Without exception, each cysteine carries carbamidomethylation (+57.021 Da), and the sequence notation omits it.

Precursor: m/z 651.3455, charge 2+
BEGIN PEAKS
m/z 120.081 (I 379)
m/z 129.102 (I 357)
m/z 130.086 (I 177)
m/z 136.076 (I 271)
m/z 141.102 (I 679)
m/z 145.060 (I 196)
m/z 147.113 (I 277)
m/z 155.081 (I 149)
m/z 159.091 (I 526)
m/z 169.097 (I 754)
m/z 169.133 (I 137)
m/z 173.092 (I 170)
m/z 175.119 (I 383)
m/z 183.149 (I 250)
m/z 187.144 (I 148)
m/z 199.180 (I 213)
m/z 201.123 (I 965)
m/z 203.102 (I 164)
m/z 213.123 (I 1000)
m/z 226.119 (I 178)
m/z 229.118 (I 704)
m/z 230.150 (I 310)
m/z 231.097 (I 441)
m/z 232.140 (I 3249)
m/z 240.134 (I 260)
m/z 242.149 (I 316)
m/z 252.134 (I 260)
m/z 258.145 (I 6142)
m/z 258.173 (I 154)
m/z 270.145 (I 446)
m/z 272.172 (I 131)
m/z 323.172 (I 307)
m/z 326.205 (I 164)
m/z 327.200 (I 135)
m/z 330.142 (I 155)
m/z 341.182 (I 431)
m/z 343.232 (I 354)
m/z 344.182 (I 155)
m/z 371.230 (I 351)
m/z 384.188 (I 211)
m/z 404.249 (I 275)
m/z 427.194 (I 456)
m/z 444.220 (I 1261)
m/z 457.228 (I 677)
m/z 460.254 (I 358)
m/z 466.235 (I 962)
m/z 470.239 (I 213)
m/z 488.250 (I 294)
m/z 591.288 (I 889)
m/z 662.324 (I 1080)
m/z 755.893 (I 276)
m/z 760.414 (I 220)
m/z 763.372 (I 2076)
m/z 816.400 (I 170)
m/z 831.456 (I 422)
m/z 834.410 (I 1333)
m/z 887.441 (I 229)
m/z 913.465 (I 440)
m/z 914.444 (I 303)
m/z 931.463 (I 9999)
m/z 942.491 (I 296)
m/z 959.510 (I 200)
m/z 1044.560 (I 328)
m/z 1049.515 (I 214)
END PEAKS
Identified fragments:
y1 +R	175.119
y2 +G	232.140
y4 +PD	444.220
y5 +F	591.288
y6 +A	662.324
y7 +T	763.372
y8 +A	834.410
y9 +P	931.463
y9++	466.235
b2 +SG	145.060
b3 +L	258.145
b4 +L	371.230
y3-NH3	330.142
y4-NH3	427.194
y8-H2O	816.400
y9-NH3	914.444
y9-H2O++	457.228
b3-H2O	240.134
a3	230.150
a4	343.232
int(PA-CO)	141.102
int(AT-H2O)	155.081
int(PA)	169.097
int(AT)	173.092
int(PAT-H2O)	252.134
int(PAT)	270.145
int(PATA)	341.182
int(PATAF)	488.250
F immonium	120.081
Ranking:
#1 SGLLPATAFPDGR - 99%
PTMs: none; Elemental formula: C58H92N16O18; Precursor mass error: -0.8 ppm; Cleavages seen: 10 of 12; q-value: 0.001; Species: Homo sapiens; Observed mass: 1300.676 Da; Termini: one end was not made by the enzyme

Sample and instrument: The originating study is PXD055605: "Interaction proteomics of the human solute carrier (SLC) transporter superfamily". Material from Homo sapiens was analysed. Digestion enzyme: trypsin. Recorded with HCD fragmentation (instrument: Q Exactive).